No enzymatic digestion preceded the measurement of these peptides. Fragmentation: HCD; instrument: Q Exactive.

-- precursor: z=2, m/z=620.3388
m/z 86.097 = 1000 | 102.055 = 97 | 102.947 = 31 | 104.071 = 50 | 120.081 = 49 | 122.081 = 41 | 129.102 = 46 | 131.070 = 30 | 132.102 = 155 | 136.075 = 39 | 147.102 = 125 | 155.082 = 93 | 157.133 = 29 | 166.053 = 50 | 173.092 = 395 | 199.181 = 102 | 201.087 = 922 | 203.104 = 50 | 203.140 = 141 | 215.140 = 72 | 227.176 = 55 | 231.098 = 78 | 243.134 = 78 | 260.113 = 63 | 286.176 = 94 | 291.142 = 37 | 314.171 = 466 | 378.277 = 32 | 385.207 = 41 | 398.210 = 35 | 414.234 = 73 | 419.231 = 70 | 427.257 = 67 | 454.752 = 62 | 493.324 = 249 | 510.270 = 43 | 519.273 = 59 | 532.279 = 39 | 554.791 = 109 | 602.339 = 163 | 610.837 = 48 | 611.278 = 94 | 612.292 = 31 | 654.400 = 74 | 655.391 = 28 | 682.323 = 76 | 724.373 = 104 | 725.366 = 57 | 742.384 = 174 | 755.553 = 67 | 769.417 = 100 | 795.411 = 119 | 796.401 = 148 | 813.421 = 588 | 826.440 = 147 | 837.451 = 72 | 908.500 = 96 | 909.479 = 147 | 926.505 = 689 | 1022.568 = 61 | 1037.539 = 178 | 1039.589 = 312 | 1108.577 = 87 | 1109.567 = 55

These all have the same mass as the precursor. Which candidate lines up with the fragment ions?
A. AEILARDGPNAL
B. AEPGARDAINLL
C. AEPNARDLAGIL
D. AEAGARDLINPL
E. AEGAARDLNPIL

Answer: A
For the b and y ions, the match counts are 17 for A, 5 for B, 5 for C, 5 for D and 5 for E.

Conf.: near certain, 99%
Fragment ions: 86.097: immonium L/I | 201.087: b(2) | 926.505: y(9) | 813.421: y(8) | 314.171: b(3) | 173.092: a(2) | 1039.589: y(10) | 1037.539: b(10) | 742.384: y(7) | 132.102: y(1) | 796.401: y(8)-NH3 | 826.440: b(8) | 909.479: y(9)-NH3 | 203.140: y(2) | 795.411: y(8)-H2O | 554.791: b(11)++ | 724.373: y(7)-H2O | 199.181: internal-IL-CO | 769.417: b(7) | 102.055: immonium E | 908.500: y(9)-H2O | 286.176: a(3) | 155.082: internal-GP | 1108.577: b(11) | 243.134: internal-EI | 654.400: b(6) | 414.234: y(4) | 215.140: internal-EI-CO | 427.257: b(4) | 454.752: y(9)-H2O++ | 1022.568: y(10)-NH3 | 519.273: b(10)++ | 227.176: internal-IL | 510.270: b(10)-H2O++ | 398.210: y(8)-H2O++